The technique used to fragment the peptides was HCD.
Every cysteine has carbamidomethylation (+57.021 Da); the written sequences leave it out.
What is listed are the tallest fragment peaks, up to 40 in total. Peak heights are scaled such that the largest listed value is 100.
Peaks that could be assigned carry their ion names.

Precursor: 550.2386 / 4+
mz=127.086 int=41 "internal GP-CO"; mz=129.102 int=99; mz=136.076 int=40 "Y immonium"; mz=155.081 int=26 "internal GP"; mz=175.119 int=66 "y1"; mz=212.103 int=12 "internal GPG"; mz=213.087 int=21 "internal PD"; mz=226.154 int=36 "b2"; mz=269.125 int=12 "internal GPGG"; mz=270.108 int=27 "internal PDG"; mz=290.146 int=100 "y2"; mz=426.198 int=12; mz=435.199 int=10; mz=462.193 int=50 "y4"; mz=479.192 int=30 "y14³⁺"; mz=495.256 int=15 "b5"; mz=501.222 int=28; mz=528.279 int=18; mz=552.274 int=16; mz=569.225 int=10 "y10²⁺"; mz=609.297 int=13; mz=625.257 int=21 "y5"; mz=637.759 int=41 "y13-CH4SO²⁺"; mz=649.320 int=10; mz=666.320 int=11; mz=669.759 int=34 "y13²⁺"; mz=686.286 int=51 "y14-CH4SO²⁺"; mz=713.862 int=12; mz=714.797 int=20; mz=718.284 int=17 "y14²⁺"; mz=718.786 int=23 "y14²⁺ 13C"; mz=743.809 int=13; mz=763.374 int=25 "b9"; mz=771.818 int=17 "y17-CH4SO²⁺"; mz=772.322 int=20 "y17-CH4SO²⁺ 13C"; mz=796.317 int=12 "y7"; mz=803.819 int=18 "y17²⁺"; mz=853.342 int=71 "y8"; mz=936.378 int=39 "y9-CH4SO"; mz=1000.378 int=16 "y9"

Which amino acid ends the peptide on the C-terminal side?
R, arginine.

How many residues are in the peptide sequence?
Number of residues: 23.

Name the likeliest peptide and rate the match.
* PKPDGPGGGPGGSHM[Oxidation]GGNYGDDR [99%]

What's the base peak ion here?
For m/z 290.146, the assignment is y2: the last 2 residues (DR), charge 1+.

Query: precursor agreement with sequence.
That is an error of +0.5 ppm, since the calculated m/z is 550.2383.